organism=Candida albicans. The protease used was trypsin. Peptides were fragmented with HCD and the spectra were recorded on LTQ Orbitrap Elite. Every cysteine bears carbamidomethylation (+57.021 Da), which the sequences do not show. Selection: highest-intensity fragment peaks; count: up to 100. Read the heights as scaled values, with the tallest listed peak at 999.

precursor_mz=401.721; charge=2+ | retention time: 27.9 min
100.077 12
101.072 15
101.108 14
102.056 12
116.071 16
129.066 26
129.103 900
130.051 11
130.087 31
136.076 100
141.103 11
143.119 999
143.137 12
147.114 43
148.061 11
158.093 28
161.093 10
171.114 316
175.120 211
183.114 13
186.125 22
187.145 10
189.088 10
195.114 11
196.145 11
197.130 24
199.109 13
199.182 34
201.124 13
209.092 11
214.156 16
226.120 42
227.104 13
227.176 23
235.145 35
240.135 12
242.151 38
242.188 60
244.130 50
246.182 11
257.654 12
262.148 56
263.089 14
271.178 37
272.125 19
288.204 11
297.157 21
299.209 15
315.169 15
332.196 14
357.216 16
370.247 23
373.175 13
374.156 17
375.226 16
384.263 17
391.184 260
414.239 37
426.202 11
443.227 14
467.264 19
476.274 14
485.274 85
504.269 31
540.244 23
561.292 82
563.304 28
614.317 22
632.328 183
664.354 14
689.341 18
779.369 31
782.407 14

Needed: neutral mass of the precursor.
With 1.00728 as the proton mass, (m/z − 1.00728) × 2 = 801.427 Da.

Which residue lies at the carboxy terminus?
Glutamate, E.

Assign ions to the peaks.
y(1) +E = 148.061; y(2) +D = 263.089; y(3) +K = 391.184; y(4) +I = 504.269; y(5) +G = 561.292; y(6) +A = 632.328; b(2) +AV = 171.114; b(3) +A = 242.151; y(1)-H2O = 130.051; y(3)-H2O = 373.175; y(3)-NH3 = 374.156; y(6)-H2O = 614.317; a(2) = 143.119; a(3) = 214.156; internal AG-CO = 101.072; internal AG = 129.066; internal IK = 242.188; internal KD = 244.130; internal GIK = 299.209; internal IKD = 357.216; internal AGIK = 370.247; internal GIKD = 414.239; imm(K) = 101.108; imm(E) = 102.056

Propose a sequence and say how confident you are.
AVAGIKDE
Estimated probability: 99%
Close rivals: none close